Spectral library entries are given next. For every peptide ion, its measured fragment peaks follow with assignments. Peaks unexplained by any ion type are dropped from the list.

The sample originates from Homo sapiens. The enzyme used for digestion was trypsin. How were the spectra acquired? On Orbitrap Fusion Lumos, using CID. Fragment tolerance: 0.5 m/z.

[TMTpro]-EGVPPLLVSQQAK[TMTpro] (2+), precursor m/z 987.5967
mz: 434.32, ab: 0.09, assignment: b1+ or y1-NH3+ / mz: 451.31, ab: 0.06, assignment: y1+ / mz: 491.30, ab: 0.17, assignment: b2+ / mz: 522.40, ab: 0.04, assignment: y2+ / mz: 562.37, ab: 0.19, assignment: a3+ /
mz: 590.38, ab: 0.53, assignment: b3+ / mz: 591.34, ab: 0.06, assignment: b3+ M+1 / mz: 650.41, ab: 0.04, assignment: y3+ / mz: 693.03, ab: 0.21, assignment: y10++ / mz: 865.54, ab: 0.16, assignment: y5+ /
mz: 866.55, ab: 0.03, assignment: y5+ M+1 / mz: 897.53, ab: 0.05, assignment: b6+ / mz: 964.57, ab: 0.08, assignment: y6+ / mz: 978.78, ab: 0.07, assignment: prec-H2O++ / mz: 1010.61, ab: 0.04, assignment: b7+ /
mz: 1077.67, ab: 0.07, assignment: y7+ / mz: 1109.68, ab: 0.11, assignment: b8+ / mz: 1110.72, ab: 0.02, assignment: b8+ M+1 / mz: 1190.70, ab: 0.02, assignment: y8+ / mz: 1287.78, ab: 0.05, assignment: y9+ /
mz: 1324.77, ab: 0.03, assignment: b10+ / mz: 1384.89, ab: 1.00, assignment: y10+ / mz: 1385.86, ab: 0.33, assignment: y10+ M+1 / mz: 1452.82, ab: 0.03, assignment: b11+ / mz: 1523.83, ab: 0.06, assignment: b12+ /
mz: 1540.90, ab: 0.07, assignment: y12+ / mz: 1541.91, ab: 0.03, assignment: y12+ M+1
Assignment confidence: 0.99

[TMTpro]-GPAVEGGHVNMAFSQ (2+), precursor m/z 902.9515
mz: 362.16, ab: 0.05, assignment: b1+ / mz: 505.27, ab: 0.11, assignment: b8++ / mz: 530.24, ab: 0.05, assignment: b3+ / mz: 554.87, ab: 0.17, assignment: b9++ / mz: 611.88, ab: 0.43, assignment: b10++ /
mz: 629.37, ab: 0.16, assignment: b4+ / mz: 630.24, ab: 0.06, assignment: b4+ M+1 / mz: 677.42, ab: 0.40, assignment: b11++ / mz: 697.30, ab: 0.07, assignment: y6+ / mz: 712.91, ab: 1.00, assignment: b12++ /
mz: 758.46, ab: 0.16, assignment: b5+ / mz: 759.38, ab: 0.06, assignment: b5+ M+1 / mz: 786.47, ab: 0.67, assignment: b13++ / mz: 821.05, ab: 0.51, assignment: b14-H2O++ / mz: 829.91, ab: 0.29, assignment: b14++ /
mz: 872.43, ab: 0.06, assignment: b7+ / mz: 894.14, ab: 0.47, assignment: prec-H2O++ / mz: 1009.41, ab: 0.13, assignment: b8+ / mz: 1010.47, ab: 0.05, assignment: b8+ M+1 / mz: 1047.41, ab: 0.09, assignment: y10+ /
mz: 1108.54, ab: 0.37, assignment: b9+ / mz: 1176.49, ab: 0.09, assignment: y11+ / mz: 1222.68, ab: 0.05, assignment: b10+
Assignment confidence: 0.99

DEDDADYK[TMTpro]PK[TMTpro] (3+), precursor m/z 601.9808
mz: 274.78, ab: 0.04, assignment: y2++ / mz: 451.33, ab: 0.03, assignment: y1+ / mz: 490.85, ab: 0.15, assignment: y3++ / mz: 546.18, ab: 0.02, assignment: b5+ / mz: 548.33, ab: 0.73, assignment: y2+ /
mz: 549.33, ab: 0.14, assignment: y2+ M+1 / mz: 572.52, ab: 0.06, assignment: y4++ / mz: 619.89, ab: 0.17, assignment: b8-H2O++ / mz: 628.93, ab: 1.00, assignment: b8++ / mz: 661.17, ab: 0.03, assignment: b6+ /
mz: 780.55, ab: 0.02, assignment: y8++ / mz: 824.24, ab: 0.05, assignment: b7+ / mz: 825.23, ab: 0.03, assignment: b7+ M+1 / mz: 1256.53, ab: 0.01, assignment: b8+
Assignment confidence: 0.99